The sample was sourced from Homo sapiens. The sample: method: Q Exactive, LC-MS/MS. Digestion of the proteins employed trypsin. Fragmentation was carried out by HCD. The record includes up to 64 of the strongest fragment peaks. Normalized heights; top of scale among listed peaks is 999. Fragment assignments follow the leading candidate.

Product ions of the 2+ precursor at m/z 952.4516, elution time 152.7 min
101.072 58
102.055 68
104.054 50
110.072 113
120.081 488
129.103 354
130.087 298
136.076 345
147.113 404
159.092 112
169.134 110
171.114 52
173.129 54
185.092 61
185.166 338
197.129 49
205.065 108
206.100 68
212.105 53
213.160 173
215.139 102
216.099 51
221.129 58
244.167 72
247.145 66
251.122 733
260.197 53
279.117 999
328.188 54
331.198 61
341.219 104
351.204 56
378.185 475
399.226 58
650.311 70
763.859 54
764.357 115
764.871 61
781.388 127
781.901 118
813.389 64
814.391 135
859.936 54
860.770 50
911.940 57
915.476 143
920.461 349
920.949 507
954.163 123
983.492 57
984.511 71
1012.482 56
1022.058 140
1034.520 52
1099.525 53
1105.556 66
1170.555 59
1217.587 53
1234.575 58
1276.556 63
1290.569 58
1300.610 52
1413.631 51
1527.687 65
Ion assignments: y1 +K at 147.113; y3 +GF at 351.204; y8 at 983.492; y12 at 1413.631; y13^2+ +L at 763.859; y14^2+ +V at 813.389; b2 +MF at 279.117; b3 +V at 378.185; y1-18 at 129.103; y1-17 at 130.087; y9-64 at 1034.520; y10-64 at 1105.556; a2 at 251.122; int(VL-28) at 185.166; int(VL) at 213.160; int(FV) at 247.145; int(VLD) at 328.188; imm E at 102.055; imm M at 104.054; imm F at 120.081
Peptide: MFVLDEADEM(ox)LSRGFK
Match probability: 0.90
Modifications: oxidation on M10; Elemental formula: C83H130N20O27S2; Measured neutral mass: 1902.889 Da; Order not fixed by the main ion series: M1-F2, D5-D8, E9-R13, G14-F15